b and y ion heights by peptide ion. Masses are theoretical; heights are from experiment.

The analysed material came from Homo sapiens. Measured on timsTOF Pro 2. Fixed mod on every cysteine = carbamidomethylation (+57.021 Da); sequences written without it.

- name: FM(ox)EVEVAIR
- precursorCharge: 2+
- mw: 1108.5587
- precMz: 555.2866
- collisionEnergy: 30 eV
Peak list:
962.498 <39%> [y8] 815.462 <79%> [y7] 751.333 <33%> [b6] 686.420 <69%> [y6] 652.265 <12%> [b5]
587.351 <100%> [y5] 523.222 <49%> [b4] 458.309 <45%> [y4] 424.154 <75%> [b3] 359.240 <48%> [y3]
295.111 <55%> [b2] 288.203 <23%> [y2]
$$$$

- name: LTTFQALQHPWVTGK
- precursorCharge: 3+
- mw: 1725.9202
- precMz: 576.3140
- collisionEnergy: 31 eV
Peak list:
1136.621 <20%> [y10] 1065.584 <10%> [y9] 952.500 <34%> [y8] 824.441 <46%> [y7] 807.425 <23%> [y14^2]
775.435 <42%> [b7] 762.404 <22%> [b13^2] 756.902 <59%> [y13^2] 711.880 <57%> [b12^2] 706.378 <56%> [y12^2]
687.382 <100%> [y6] 662.351 <10%> [b6] 632.844 <65%> [y11^2] 590.330 <40%> [y5] 569.306 <55%> [b10^2]
568.814 <49%> [y10^2] 533.296 <39%> [y9^2] 412.724 <50%> [y7^2] 404.250 <45%> [y4] 316.187 <56%> [b3]
305.182 <63%> [y3]
$$$$

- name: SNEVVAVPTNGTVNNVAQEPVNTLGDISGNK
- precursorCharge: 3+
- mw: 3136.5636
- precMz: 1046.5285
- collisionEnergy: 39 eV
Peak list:
1305.162 <28%> [y26^2] 1220.109 <67%> [y24^2] 1169.580 <20%> [b12] 1018.516 <25%> [y10] 935.469 <15%> [y18^2]
904.473 <26%> [y9] 897.468 <11%> [b9] 803.426 <18%> [y8] 736.373 <18%> [y14^2] 699.367 <100%> [b7]
690.342 <80%> [y7] 672.344 <52%> [y13^2] 633.320 <9%> [y6] 607.822 <41%> [y12^2] 600.299 <91%> [b6]
529.262 <36%> [b5] 518.293 <21%> [y5] 430.193 <44%> [b4] 405.209 <36%> [y4] 331.125 <46%> [b3]
318.177 <23%> [y3]
$$$$

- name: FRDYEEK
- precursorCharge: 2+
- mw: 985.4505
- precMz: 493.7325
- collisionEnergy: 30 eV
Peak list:
840.352 <32%> [b6] 711.310 <100%> [b5] 582.267 <57%> [b4] 419.204 <58%> [b3] 405.198 <36%> [y3]
276.155 <42%> [y2]
$$$$

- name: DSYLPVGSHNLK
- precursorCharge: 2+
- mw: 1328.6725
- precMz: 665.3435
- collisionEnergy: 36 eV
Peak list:
964.557 <21%> [y9] 851.473 <100%> [y8] 754.421 <62%> [y7] 732.356 <8%> [b7] 655.352 <79%> [y6]
598.331 <8%> [y5] 576.266 <8%> [b5] 511.299 <38%> [y4] 479.214 <19%> [b4] 374.240 <35%> [y3]
366.130 <92%> [b3] 203.066 <52%> [b2]
$$$$

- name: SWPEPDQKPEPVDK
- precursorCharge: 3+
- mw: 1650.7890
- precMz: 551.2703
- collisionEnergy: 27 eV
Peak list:
1152.589 <7%> [y10] 1065.500 <21%> [b9] 940.510 <7%> [y8] 812.451 <9%> [y7] 695.836 <34%> [b12^2]
689.846 <100%> [y12^2] 684.356 <27%> [y6] 641.320 <21%> [y11^2] 576.798 <84%> [y10^2] 470.759 <34%> [y8^2]
458.261 <21%> [y4] 274.119 <36%> [b2] 262.140 <19%> [y2]
$$$$

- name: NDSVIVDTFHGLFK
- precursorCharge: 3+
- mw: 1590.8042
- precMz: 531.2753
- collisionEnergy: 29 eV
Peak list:
1176.641 <55%> [y10] 1063.557 <39%> [y9] 964.489 <100%> [y8] 849.462 <59%> [y7] 748.414 <14%> [y6]
681.874 <71%> [y12^2] 638.358 <47%> [y11^2] 601.346 <41%> [y5] 588.824 <68%> [y10^2] 532.282 <74%> [y9^2]
482.748 <96%> [y8^2] 464.287 <28%> [y4] 425.235 <76%> [y7^2] 294.181 <36%> [y2] 230.077 <36%> [b2]
$$$$

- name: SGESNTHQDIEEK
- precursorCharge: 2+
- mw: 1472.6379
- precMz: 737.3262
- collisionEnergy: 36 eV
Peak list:
1327.540 <44%> [b12] 1200.549 <100%> [y10] 1198.497 <16%> [b11] 1113.517 <18%> [y9] 1069.454 <100%> [b10]
999.474 <16%> [y8] 956.370 <39%> [b9] 898.427 <69%> [y7] 841.344 <65%> [b8] 761.368 <61%> [y6]
713.285 <73%> [b7] 633.309 <95%> [y5] 576.226 <58%> [b6] 518.282 <39%> [y4] 475.178 <63%> [b5]
405.198 <53%> [y3] 361.135 <82%> [b4] 276.155 <69%> [y2] 274.103 <66%> [b3]
$$$$

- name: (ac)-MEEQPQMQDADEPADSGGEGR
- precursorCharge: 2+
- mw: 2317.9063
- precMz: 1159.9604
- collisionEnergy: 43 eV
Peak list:
1230.477 <16%> [b10] 1160.481 <69%> [y12] 1089.444 <57%> [y11] 974.417 <43%> [y10] 916.354 <38%> [b7]
845.375 <71%> [y9] 785.313 <38%> [b6] 677.285 <16%> [y7] 657.255 <97%> [b5] 562.258 <100%> [y6]
560.202 <43%> [b4] 475.226 <38%> [y5] 432.144 <71%> [b3] 418.204 <89%> [y4] 303.101 <16%> [b2]
$$$$

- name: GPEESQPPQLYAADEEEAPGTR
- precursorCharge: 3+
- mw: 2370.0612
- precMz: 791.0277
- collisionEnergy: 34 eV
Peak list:
1074.470 <66%> [y10] 1063.505 <14%> [b10] 950.421 <39%> [b9] 872.413 <69%> [y16^2] 822.363 <40%> [b8]
759.363 <14%> [y7] 630.321 <16%> [y6] 628.257 <100%> [b6] 501.278 <54%> [y5] 430.241 <16%> [y4]
$$$$

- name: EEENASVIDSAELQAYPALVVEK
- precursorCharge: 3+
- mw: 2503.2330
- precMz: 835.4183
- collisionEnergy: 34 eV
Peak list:
1387.622 <37%> [b13] 1274.538 <22%> [b12] 1145.496 <20%> [b11] 1117.625 <34%> [y10] 1074.459 <27%> [b10]
1059.060 <21%> [y20^2] 989.567 <18%> [y9] 987.427 <21%> [b9] 918.529 <71%> [y8] 873.470 <36%> [y16^2]
872.400 <31%> [b8] 759.414 <8%> [y14^2] 759.316 <18%> [b7] 755.466 <54%> [y7] 715.898 <18%> [y13^2]
680.380 <43%> [y12^2] 660.247 <19%> [b6] 658.413 <8%> [y6] 615.858 <39%> [y11^2] 587.376 <8%> [y5]
573.215 <58%> [b5] 559.316 <100%> [y10^2] 502.178 <22%> [b4] 474.292 <37%> [y4] 459.768 <43%> [y8^2]
388.135 <90%> [b3] 378.237 <47%> [y7^2] 375.224 <20%> [y3]
$$$$

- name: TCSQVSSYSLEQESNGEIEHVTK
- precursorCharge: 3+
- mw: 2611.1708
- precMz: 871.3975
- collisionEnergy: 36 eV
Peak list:
1242.531 <16%> [b11] 1176.053 <41%> [y21^2] 1113.553 <44%> [y10] 1068.508 <68%> [y19^2] 1026.521 <15%> [y9]
1018.974 <100%> [y18^2] 975.458 <96%> [y17^2] 913.372 <56%> [b8] 912.479 <32%> [y8] 726.414 <60%> [y6]
685.831 <85%> [y12^2] 663.277 <60%> [b6] 613.330 <50%> [y5] 576.245 <38%> [b5] 484.288 <40%> [y4]
477.176 <74%> [b4] 456.743 <88%> [y8^2] 262.086 <54%> [b2]
$$$$

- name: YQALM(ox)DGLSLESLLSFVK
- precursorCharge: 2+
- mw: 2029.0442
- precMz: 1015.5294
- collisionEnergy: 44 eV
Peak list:
1235.725 <91%> [y11] 1122.641 <19%> [y10] 995.450 <49%> [b9] 908.418 <87%> [b8] 795.334 <72%> [b7]
793.482 <81%> [y7] 738.313 <55%> [b6] 706.450 <47%> [y6] 623.286 <40%> [b5] 593.366 <66%> [y5]
480.282 <83%> [y4] 476.250 <92%> [b4] 363.166 <91%> [b3] 292.129 <26%> [b2] 246.181 <100%> [y2]
$$$$

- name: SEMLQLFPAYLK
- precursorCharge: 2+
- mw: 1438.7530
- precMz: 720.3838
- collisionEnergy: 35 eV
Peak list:
1223.686 <21%> [y10] 979.561 <39%> [y8] 851.503 <44%> [y7] 738.419 <77%> [y6] 702.349 <61%> [b6]
591.350 <100%> [y5] 589.265 <96%> [b5] 461.206 <18%> [b4] 423.260 <40%> [y3] 348.122 <65%> [b3]
217.082 <81%> [b2]
$$$$